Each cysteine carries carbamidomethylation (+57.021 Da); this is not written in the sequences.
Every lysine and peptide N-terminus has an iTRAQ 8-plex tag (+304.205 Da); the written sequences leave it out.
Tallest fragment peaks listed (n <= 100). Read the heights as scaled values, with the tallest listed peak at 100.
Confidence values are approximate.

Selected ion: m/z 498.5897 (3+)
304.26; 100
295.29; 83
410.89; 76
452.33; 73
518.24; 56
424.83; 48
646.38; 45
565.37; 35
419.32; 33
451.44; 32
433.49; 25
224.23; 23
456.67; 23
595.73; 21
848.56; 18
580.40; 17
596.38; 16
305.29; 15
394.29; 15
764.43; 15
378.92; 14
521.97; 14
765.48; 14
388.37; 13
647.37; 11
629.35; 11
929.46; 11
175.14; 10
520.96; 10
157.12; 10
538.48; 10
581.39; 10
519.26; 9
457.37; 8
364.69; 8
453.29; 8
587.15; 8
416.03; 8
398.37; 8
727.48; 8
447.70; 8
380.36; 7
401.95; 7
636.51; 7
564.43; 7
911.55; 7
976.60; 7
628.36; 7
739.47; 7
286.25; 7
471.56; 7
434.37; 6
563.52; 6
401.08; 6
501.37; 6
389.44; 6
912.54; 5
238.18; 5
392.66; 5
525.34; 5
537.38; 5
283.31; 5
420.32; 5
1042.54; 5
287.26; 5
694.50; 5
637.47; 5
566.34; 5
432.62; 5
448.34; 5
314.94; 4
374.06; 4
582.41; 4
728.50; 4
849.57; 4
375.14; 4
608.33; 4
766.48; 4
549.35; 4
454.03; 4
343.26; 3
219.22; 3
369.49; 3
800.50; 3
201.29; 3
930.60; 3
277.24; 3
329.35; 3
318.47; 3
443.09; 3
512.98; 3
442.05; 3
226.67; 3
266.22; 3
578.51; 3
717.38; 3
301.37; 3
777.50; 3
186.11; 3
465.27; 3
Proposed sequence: M(+15.99)IET(-18.01)AQVDER - 85% / anything else - 15%
Chemical formula: C55[13C]7H104N17[15N]O22S | Theoretical neutral mass: 1492.7498 Da | Intensity explained: 48% | Cleavages seen: 9 of 9 | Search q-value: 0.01 | Protein match: Ras-related protein Rab-21 (Rab21, Q6AXT5) | Protein positions: 178-187 | Measured neutral mass: 1492.747 Da | Stretches of unproven order: none
Peaks accounted for: 157.12 is y1-H2O; 175.14 is y1; 286.25 is y2-H2O; 304.26 is y2; 416.03 is b5-H2O++; 419.32 is y3; 420.32 is y3 isotope; 424.83 is b5++; 452.33 is b1; 453.29 is b1 isotope; 465.27 is y8++; 518.24 is y4; 519.26 is y4 isotope; 521.97 is y9++; 537.38 is a2; 538.48 is b7++; 565.37 is b2; 566.34 is b2 isotope; 587.15 is b8-H2O++; 595.73 is b8++; 629.35 is y5-NH3; 646.38 is y5; 647.37 is y5 isotope; 694.50 is b3; 717.38 is y6; 777.50 is b4; 800.50 is y7; 848.56 is b5; 849.57 is b5 isotope; 929.46 is y8; 930.60 is y8 isotope; 976.60 is b6; 1042.54 is y9

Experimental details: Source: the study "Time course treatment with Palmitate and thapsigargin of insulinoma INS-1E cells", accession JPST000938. The sample was sourced from Rattus rattus. The sample: material: INS-1E insulinoma cells; strain: INS-1E. Digestion of the proteins employed trypsin. Precursors were fragmented using CID; instrument: LTQ Orbitrap Velos. MS2 resolution: low (0.5 m/z tolerance).